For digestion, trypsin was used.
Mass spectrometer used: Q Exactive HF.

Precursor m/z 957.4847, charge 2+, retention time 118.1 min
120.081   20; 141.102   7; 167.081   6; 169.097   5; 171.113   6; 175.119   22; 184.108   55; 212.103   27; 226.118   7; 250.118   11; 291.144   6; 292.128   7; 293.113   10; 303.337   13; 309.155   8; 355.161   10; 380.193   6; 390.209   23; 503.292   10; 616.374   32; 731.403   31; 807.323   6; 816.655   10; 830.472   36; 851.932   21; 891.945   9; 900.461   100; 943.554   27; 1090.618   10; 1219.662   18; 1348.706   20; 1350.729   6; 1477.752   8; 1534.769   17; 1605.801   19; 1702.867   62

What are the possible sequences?
NPPAGEEEFLVDLITNR
Probability correct: 0.99

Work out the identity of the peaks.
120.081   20 immonium F; 141.102   7 internal PA-CO; 167.081   6 none; 169.097   5 internal PA; 171.113   6 none; 175.119   22 y1; 184.108   55 a2; 212.103   27 b2; 226.118   7 internal PAG; 250.118   11 none; 291.144   6 b3-H2O; 292.128   7 b3-NH3; 293.113   10 none; 303.337   13 none; 309.155   8 b3; 355.161   10 internal PAGE; 380.193   6 b4; 390.209   23 y3; 503.292   10 y4; 616.374   32 y5; 731.403   31 y6; 807.323   6 none; 816.655   10 none; 830.472   36 y7; 851.932   21 y15 2+; 891.945   9 y16-NH3 2+; 900.461   100 y16 2+; 943.554   27 y8; 1090.618   10 y9; 1219.662   18 y10; 1348.706   20 y11; 1350.729   6 none; 1477.752   8 y12; 1534.769   17 y13; 1605.801   19 y14; 1702.867   62 y15

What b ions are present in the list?
b2, b3 and b4.

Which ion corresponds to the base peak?
Assignment for m/z 900.461: y16 2+, i.e. the last 16 residues (PPAGEEEFLVDLITNR), charge 2+.